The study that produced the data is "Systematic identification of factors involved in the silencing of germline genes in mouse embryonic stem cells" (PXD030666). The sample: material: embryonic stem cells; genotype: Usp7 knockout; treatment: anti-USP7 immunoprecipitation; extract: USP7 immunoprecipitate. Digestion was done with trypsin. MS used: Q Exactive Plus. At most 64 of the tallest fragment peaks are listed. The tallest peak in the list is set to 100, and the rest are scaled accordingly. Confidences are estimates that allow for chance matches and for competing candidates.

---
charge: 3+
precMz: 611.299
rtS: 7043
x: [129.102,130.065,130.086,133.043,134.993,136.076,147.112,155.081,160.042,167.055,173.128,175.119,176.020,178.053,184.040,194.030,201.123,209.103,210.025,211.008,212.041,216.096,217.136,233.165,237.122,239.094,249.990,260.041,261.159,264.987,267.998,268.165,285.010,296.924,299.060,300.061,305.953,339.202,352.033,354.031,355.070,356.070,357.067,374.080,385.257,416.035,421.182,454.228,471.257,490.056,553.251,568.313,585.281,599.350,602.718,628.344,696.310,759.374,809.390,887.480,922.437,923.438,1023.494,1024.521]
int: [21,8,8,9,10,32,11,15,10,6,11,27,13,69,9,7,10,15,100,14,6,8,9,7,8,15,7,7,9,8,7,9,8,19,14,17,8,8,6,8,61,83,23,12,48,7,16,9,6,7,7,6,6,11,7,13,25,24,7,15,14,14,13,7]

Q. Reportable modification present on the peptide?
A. Yes: carbamidomethylation on C10.

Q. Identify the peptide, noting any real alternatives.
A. HAPDFQITYC[+57.0215]VDPLR
Confidence in the match: 0.99

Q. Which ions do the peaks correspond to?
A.
ion	m/z
imm(C(cam))	133.043
imm(Y)	136.076
y(1)	175.119
b(2)	209.103
y(3)	385.257
b(4)	421.182
y(5)	599.350
b(6)	696.310
y(6)	759.374
b(7)	809.390
y(7)	922.437
y(7) 13C	923.438
y(8)	1023.494

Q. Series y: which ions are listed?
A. y1, y3, y5, y6, y7 and y8.